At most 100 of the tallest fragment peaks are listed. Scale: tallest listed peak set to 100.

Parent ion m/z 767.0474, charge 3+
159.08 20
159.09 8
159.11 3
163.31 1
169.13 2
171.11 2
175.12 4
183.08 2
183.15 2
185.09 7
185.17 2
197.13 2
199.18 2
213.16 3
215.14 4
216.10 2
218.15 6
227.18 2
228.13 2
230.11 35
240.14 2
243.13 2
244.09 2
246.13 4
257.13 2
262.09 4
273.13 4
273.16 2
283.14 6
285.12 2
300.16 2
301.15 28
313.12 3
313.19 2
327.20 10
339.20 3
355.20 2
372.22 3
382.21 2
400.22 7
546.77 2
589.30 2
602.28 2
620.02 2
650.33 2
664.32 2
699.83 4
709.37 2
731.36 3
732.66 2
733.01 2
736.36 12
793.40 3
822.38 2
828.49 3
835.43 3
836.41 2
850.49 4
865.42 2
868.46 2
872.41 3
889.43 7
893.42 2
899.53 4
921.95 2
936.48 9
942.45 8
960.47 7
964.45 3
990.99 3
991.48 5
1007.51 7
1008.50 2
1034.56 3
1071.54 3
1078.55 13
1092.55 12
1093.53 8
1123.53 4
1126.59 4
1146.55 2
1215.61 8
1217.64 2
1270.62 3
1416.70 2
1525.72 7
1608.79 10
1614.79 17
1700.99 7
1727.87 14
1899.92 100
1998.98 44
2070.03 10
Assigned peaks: 218.15 is y2; 589.30 is y5; 736.36 is y6; 835.43 is y7; 936.48 is y8; 1007.51 is y9; 1078.55 is y10; 1215.61 is y11; 1614.79 is y15; 1727.87 is y16; 921.95 is y17^2; 1899.92 is y18; 1998.98 is y19; 2070.03 is y20; 159.08 is b2; 230.11 is b3; 301.15 is b4; 400.22 is b5; 664.32 is y12-NH3^2; 699.83 is y13-NH3^2; 1525.72 is y14-H2O; 990.99 is y19-H2O^2; 991.48 is y19-NH3^2; 283.14 is b4-H2O; 382.21 is b5-H2O; 602.28 is b13-H2O^2; 372.22 is a5; 171.11 is AV internal; 216.10 is QD-CO internal; 228.13 is AVG internal; 244.09 is QD internal; 300.16 is DLA internal
Best candidate: SAAAVGDLAQAEHAATVFQQDAK
Assignment confidence: 99%
Could also be: none found
Mass error: -1.6 ppm
Share of listed intensity explained: 64%
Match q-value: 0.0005
From protein: Vinculin (NEMVEDRAFT_v1g211668, A7SFY1)
Residues: 126-148

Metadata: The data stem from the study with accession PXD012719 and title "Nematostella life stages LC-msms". Source species: Nematostella vectensis. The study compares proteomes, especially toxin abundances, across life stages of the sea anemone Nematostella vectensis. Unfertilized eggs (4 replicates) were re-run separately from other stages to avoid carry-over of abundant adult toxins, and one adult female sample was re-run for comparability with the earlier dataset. Eggs dejellied with cysteine; lysis in 8 M urea/ammonium bicarbonate, DTT/iodoacetamide, trypsin digestion, C18 StageTip desalting; nanoUHPLC 180-min gradient on 50 cm PepMap C18, Q Exactive Plus, data-dependent top-15 HCD. The proteins underwent trypsin digestion. The software merged each recognised isotope cluster into one peak at charge 1.